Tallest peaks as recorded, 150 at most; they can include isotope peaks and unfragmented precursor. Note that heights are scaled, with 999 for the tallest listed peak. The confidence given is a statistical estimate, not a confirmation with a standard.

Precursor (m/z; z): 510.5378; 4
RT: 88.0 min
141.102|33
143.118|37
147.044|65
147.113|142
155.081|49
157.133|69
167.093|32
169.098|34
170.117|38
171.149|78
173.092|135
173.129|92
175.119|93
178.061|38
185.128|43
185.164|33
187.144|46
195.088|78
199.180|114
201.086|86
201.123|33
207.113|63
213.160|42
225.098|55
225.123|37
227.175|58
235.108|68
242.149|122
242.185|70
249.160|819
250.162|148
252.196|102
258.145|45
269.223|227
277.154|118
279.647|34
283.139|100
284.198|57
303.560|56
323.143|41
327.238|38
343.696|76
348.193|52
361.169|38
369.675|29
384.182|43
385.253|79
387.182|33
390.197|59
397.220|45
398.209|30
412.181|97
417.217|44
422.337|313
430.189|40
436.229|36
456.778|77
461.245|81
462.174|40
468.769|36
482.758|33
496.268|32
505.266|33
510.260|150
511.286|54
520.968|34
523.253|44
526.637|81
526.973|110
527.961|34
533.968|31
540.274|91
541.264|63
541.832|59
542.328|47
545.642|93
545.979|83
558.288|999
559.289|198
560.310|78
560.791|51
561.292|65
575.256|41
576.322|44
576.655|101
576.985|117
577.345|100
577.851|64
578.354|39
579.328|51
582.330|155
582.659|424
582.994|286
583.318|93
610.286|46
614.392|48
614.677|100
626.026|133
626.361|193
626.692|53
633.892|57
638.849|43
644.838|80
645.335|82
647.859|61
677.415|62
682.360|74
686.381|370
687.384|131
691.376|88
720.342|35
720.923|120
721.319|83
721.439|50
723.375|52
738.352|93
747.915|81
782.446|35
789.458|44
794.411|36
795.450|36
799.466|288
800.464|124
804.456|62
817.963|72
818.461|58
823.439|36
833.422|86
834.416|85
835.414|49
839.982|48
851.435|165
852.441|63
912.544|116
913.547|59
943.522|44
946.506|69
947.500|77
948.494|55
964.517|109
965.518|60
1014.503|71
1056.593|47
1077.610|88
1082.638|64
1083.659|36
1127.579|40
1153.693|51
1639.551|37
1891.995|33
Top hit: YLQGHSSIAGLLLKPANEK 0.99
Modified residues: none
Calculated mass: 2038.1211 Da
Mass error: +0.5 ppm
Share of listed intensity explained: 51%
Bonds covered: 17 of 18
Protein: Plectin (PLEC, A0A3Q1MRS3)
Protein positions: 2856-2874
Taxon: Bos taurus
Fragment annotation: y5 558.29, a2 249.16, y6 686.38, y7 799.47, y5 isotope 559.29, y18^3+ isotope 626.36, a2 isotope 250.16, y1 147.11, y18^3+ 626.03, y6 isotope 687.38, y7 isotope 800.46, LQ internal 242.15, y14^2+ 720.92, b2 277.15, y8 912.54, LL-CO internal 199.18, b15^3+ 526.97, PAN internal 283.14, y11^2+ 577.35, PANE internal 412.18, y16^3+ 545.64, SI-CO internal 173.13, y5-H2O 540.27, y16^3+ isotope 545.98, y15^3+ 526.64, GH internal 195.09, y8^2+ 456.78, y6^2+ 343.70, y16^2+ 817.96, b10 1014.50, LK internal 242.19, IA-CO internal 157.13, y11^2+ isotope 577.85, y5-NH3 541.26, y13^2+ 677.42, y3 390.20, y10^2+ 541.83, y8 isotope 913.55, LL internal 227.18, y16^2+ isotope 818.46, y12^2+ 633.89, GLL internal 284.20, HS internal 225.10, y18^3+ 2nd isotope 626.69, y11 1153.69, y2-H2O 258.15, y15^2+ 789.46, IA internal 185.13, QGH internal 323.14, b11 1127.58, y11^2+ 2nd isotope 578.35, LQGH internal 436.23, y7-NH3 782.45, PA internal 169.10, y5^2+ 279.65, PA-CO internal 141.10, SI internal 201.12, b7^2+ 387.18, GH-CO internal 167.09

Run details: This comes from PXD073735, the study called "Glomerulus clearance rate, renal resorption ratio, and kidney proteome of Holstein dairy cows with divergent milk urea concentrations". The sample was obtained from Bos taurus. Conditions of this sample: strain: German Holstein; material: kidney cortex and medulla; medium: total mixed ration, 15% crude protein. The digest was prepared with trypsin. MS used: Q Exactive HF.